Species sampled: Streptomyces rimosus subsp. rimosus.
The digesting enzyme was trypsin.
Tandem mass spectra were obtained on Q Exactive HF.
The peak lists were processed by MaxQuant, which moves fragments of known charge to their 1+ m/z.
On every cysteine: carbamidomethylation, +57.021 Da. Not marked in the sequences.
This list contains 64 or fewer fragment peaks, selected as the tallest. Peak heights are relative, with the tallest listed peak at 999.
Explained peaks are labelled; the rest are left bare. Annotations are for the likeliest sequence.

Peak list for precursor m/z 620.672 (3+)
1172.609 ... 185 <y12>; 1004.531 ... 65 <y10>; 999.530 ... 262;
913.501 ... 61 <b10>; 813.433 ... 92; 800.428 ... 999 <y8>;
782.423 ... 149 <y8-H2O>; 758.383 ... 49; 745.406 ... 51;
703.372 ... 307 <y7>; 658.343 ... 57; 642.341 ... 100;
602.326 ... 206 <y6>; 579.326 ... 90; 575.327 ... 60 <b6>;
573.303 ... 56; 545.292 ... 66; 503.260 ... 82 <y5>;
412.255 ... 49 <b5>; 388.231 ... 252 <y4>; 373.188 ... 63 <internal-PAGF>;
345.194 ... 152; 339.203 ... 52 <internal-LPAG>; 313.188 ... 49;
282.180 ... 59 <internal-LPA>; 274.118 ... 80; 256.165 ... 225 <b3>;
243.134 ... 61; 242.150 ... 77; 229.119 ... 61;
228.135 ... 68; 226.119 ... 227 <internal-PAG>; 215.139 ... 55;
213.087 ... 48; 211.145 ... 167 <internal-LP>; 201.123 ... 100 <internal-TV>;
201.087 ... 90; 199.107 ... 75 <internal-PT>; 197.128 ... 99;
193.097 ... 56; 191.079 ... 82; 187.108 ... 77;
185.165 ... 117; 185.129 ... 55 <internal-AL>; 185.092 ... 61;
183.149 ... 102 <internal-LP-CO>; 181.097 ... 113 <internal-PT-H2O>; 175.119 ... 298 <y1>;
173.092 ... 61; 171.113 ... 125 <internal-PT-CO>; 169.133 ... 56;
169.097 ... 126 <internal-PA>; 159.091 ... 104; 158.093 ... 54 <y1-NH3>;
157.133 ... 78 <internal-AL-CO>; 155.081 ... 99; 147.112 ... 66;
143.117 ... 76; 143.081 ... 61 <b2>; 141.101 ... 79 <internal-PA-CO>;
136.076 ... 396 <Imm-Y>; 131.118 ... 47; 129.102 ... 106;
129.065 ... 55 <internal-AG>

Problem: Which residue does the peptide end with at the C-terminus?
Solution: That is arginine (R).

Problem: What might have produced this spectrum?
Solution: AALVGYLPAGFPTVDGGVR, probability 99%